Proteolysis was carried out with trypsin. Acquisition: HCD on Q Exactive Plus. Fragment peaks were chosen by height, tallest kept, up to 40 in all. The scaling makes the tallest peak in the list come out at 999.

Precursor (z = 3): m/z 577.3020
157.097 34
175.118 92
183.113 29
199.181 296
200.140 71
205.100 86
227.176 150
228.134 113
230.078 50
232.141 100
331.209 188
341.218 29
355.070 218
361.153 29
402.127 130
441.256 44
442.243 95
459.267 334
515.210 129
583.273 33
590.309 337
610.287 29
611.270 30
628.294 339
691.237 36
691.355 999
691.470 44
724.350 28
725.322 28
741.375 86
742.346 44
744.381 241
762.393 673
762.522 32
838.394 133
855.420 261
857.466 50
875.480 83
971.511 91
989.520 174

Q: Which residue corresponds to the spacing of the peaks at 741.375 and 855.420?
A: It works out to 114.045, which fits asparagine (N) (residue mass 114.043).

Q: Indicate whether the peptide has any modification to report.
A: No.

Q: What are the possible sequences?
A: ILGDNDINIATMQVGR
Confidence in the match: 0.99

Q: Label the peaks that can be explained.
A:
175.118	y1
232.141	y2
331.209	y3
459.267	y4
590.309	y5
691.355	y6
762.393	y7
875.480	y8
989.520	y9
227.176	b2
628.294	b6
741.375	b7
855.420	b8
441.256	y4-18
442.243	y4-17
744.381	y7-18
857.466	y8-18
971.511	y9-18
610.287	b6-18
611.270	b6-17
724.350	b7-17
838.394	b8-17
199.181	a2
157.097	internal-VG
200.140	internal-IN-28
228.134	internal-IN
230.078	internal-DN
341.218	internal-INI
361.153	internal-TMQ
402.127	internal-GDND